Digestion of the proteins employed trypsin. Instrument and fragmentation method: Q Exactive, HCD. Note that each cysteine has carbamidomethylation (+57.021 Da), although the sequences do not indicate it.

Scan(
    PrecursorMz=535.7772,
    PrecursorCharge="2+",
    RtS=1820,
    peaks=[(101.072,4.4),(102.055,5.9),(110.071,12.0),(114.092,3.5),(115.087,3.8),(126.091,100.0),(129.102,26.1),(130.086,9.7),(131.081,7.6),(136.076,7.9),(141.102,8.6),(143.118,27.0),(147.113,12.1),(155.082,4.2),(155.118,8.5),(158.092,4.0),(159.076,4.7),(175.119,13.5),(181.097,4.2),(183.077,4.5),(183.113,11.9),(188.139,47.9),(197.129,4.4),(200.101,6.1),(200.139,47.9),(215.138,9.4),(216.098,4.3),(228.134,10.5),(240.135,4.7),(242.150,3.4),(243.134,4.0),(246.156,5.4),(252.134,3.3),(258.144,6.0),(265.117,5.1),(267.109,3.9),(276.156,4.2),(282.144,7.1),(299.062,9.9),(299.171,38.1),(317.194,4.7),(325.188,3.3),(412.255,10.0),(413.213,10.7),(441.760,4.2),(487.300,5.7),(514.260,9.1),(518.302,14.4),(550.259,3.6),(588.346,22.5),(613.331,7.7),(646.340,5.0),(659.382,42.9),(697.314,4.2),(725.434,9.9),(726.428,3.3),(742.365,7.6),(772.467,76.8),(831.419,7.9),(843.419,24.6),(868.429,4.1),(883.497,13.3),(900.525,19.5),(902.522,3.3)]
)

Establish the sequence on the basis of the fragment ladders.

A precursor at m/z 535.7772 with charge 2+ means a neutral mass of 1069.540 Da.

y ladder from the C-terminus, baseline water + proton = 19.018:
y1 147.113: +128.095 = K
y2 276.156: +129.043 = E
y3 413.213: +137.057 = H
y4 514.260: +101.047 = T
y5 613.331: +99.071 = V
y6 742.365: +129.034 = E
y7 843.419: +101.054 = T
Difference between MH+ and the last y ion: 227.13 = maybe A + R, or L/I + N, or Q + V; order not shown

The steps fix {227.13}TEVTHEK, where a mass stands for residues that they leave open.

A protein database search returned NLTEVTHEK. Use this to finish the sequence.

227.13: NL, 227.127 by calculation
Whole peptide: calculated 1069.540 Da, measured 1069.540.

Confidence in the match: 0.99
Ion assignments:
147.113 y1
276.156 y2
413.213 y3
514.260 y4
613.331 y5
742.365 y6
843.419 y7
228.134 b2
129.102 y1-H2O
130.086 y1-NH3
258.144 y2-H2O
200.139 a2
102.055 imm(E)
110.071 imm(H)